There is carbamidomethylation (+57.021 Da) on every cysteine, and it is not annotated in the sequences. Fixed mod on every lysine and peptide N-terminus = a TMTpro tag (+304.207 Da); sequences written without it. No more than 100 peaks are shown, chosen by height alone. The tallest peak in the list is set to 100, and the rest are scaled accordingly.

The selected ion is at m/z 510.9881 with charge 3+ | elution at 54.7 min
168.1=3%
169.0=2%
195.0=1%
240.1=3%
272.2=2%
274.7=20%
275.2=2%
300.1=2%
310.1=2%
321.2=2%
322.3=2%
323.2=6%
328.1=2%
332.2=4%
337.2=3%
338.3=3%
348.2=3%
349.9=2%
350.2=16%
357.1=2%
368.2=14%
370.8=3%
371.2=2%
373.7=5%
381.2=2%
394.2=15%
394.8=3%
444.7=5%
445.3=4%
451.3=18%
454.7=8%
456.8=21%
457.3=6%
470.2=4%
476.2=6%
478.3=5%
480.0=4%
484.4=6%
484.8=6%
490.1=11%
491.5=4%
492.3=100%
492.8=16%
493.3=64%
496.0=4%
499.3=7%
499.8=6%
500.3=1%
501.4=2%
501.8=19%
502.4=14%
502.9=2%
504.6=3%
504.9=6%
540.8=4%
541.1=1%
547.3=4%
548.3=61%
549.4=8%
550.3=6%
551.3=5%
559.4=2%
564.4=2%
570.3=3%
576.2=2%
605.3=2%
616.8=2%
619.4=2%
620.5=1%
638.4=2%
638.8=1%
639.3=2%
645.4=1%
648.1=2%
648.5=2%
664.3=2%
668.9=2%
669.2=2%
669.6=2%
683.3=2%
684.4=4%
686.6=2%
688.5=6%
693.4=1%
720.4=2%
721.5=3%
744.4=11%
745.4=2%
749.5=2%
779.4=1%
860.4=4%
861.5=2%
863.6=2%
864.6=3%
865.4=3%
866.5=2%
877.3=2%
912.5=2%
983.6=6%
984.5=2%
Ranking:
- VTAPAPAAPK	99%
Theoretical neutral mass: 1529.9427 Da
Mass error: -0.1 ppm
Bonds covered: 6 of 9
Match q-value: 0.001
Protein: Signal transduction histidine-protein kinase/phosphatase MprB (KY5_5427, A0A291QG71)
Taxon: Streptomyces formicae
Observed mass: 1529.942 Da
Order not shown by the fragments: T2-A3, P4-A5, P6-A7
Peaks accounted for: 274.7 (y2^2+), 394.2 (y5^2+), 451.3 (y1), 456.8 (b7^2+), 478.3 (y7^2+), 492.3 (b8^2+), 540.8 (b9^2+), 548.3 (y2), 549.4 (y2 iso1), 564.4 (y9^2+), 619.4 (y3), 744.4 (b5), 745.4 (b5 iso1), 912.5 (b7), 983.6 (b8), 984.5 (b8 iso1)

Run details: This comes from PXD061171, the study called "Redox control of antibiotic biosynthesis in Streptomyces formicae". The specimen is from Streptomyces formicae. For digestion, trypsin was used. The spectra come from Orbitrap Eclipse, and fragmentation was by CID. Expect fragment mass errors of up to 0.5 m/z.